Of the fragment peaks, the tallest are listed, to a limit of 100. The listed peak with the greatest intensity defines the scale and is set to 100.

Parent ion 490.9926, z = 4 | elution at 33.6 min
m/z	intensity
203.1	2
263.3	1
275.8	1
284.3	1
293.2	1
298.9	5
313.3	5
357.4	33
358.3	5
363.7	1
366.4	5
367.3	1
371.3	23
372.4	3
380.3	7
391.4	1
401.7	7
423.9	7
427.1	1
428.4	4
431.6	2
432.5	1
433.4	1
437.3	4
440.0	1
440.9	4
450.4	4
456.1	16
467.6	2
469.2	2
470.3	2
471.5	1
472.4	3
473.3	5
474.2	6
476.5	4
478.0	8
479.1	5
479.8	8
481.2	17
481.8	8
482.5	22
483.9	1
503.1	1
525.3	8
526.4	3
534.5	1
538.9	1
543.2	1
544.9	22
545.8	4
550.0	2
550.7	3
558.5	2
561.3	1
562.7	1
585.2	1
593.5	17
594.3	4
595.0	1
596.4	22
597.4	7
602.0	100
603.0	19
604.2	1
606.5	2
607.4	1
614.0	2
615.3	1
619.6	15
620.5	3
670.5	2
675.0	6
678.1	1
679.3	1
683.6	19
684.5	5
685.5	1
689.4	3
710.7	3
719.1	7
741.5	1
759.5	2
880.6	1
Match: KLAPDAYNNQIEYEHR
ID confidence: high, 99%
PTMs: none
Explained intensity: 44%
Cleavages seen: 5 of 15
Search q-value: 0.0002
Organism: Homo sapiens
Measured neutral mass: 1959.941 Da
Annotated peaks: 602.0 is y9^2+, 371.3 is b7-H2O^2+, 544.9 is y8^2+, 596.4 is b6, 683.6 is y10^2+, 456.1 is y10^3+, 525.3 is b5, 719.1 is y11^2+, 597.4 is b6 iso1, 313.3 is b3, 437.3 is b8^2+, 526.4 is b5 iso1, 759.5 is b7

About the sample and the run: The sample was digested using trypsin. Instrument used: LTQ Orbitrap Elite. Fragmentation used: CID. Low-resolution MS/MS; allow 0.5 m/z on fragment masses.